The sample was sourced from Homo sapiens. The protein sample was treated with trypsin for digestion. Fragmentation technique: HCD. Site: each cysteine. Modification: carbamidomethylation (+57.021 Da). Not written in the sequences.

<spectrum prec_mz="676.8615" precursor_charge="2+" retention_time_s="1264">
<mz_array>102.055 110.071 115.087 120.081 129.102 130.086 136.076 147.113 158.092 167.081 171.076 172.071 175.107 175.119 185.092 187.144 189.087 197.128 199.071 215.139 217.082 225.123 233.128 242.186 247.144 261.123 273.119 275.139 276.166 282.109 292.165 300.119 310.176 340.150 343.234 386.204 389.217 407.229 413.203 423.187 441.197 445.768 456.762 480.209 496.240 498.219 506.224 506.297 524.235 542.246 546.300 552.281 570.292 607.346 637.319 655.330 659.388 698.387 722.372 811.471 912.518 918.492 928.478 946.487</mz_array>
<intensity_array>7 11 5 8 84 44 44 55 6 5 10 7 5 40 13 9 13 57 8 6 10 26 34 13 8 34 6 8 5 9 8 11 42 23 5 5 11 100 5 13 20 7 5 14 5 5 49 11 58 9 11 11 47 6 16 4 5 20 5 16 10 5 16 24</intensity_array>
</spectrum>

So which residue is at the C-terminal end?
Lysine, i.e. K.

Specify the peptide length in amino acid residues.
Its length is 11 residues.

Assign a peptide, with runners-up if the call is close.
[-17.0265]-QLDTTLKYPYK 0.99

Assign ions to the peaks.
147.11 -> y1, 310.18 -> y2, 407.23 -> y3, 570.29 -> y4, 698.39 -> y5, 811.47 -> y6, 912.52 -> y7, 456.76 -> y7²⁺, 225.12 -> b2, 340.15 -> b3, 441.20 -> b4, 542.25 -> b5, 655.33 -> b6, 946.49 -> b8, 129.10 -> y1-H2O, 130.09 -> y1-NH3, 292.17 -> y2-H2O, 389.22 -> y3-H2O, 552.28 -> y4-H2O, 423.19 -> b4-H2O, 524.24 -> b5-H2O, 637.32 -> b6-H2O, 928.48 -> b8-H2O, 197.13 -> a2, 413.20 -> a4, 918.49 -> a8, 187.14 -> internal TL-CO, 189.09 -> internal DT-CO, 199.07 -> internal DT-H2O, 215.14 -> internal TL, 217.08 -> internal DT, 233.13 -> internal YP-CO, 242.19 -> internal LK, 261.12 -> internal YP, 343.23 -> internal TLK, 506.30 -> internal TLKY, 136.08 -> immonium Y